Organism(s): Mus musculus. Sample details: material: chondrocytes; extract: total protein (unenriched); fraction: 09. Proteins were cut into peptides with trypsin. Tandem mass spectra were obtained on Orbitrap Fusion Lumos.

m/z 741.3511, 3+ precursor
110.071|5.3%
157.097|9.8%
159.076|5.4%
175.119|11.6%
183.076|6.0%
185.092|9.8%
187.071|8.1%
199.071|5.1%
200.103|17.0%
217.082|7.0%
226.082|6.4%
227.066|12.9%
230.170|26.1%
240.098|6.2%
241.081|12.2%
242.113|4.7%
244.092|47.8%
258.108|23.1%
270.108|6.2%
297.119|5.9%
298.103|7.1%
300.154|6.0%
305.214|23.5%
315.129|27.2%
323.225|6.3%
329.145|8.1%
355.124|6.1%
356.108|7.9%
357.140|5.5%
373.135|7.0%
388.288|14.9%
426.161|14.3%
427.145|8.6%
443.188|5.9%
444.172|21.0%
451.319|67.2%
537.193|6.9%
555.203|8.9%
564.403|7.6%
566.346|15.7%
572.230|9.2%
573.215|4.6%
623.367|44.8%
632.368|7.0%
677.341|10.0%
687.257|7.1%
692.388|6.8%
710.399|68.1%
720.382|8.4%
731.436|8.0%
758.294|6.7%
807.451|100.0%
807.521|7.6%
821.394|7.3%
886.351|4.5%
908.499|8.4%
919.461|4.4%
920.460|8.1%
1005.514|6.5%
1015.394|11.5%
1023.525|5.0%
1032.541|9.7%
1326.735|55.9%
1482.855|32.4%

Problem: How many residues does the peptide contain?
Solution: The peptide has 18 residues.

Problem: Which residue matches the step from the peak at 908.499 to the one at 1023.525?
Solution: The distance between the peaks is 115.026, which fits the residue mass of aspartate (D), 115.027.

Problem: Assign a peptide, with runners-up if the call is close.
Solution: DQAQEDAQEIADTPSGDK[TMTpro]
ID confidence: 0.99
Competing matches: none found

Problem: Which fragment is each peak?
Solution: y1 at 451.32; y2 at 566.35; y3 at 623.37; y4 at 710.40; y5 at 807.45; y6 at 908.50; y7 at 1023.53; b2 at 244.09; b3 at 315.13; b4 at 443.19; b5 at 572.23; b6 at 687.26; b7 at 758.29; b8 at 886.35; b9 at 1015.39; y4-H2O at 692.39; y7-H2O at 1005.51; b2-H2O at 226.08; b2-NH3 at 227.07; b3-H2O at 297.12; b3-NH3 at 298.10; b4-NH3 at 426.16; b5-NH3 at 555.20; PS-CO internal at 157.10; DA-CO internal at 159.08; PS internal at 185.09; DA internal at 187.07; DT-H2O internal at 199.07; QA internal at 200.10; DT internal at 217.08; QE-H2O internal at 240.10; PSG internal at 242.11; QE internal at 258.11; IAD internal at 300.15; AQE internal at 329.15; QED-H2O internal at 355.12; PSGD internal at 357.14; QED internal at 373.14; AQED internal at 444.17; tag ion at 305.21

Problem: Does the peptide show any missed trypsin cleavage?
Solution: Zero.

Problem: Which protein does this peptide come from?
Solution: Annexin (Anxa6, F8WIT2), residues 517 to 534.

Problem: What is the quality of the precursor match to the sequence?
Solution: Calculated m/z 741.3508 implies an error of +0.3 ppm.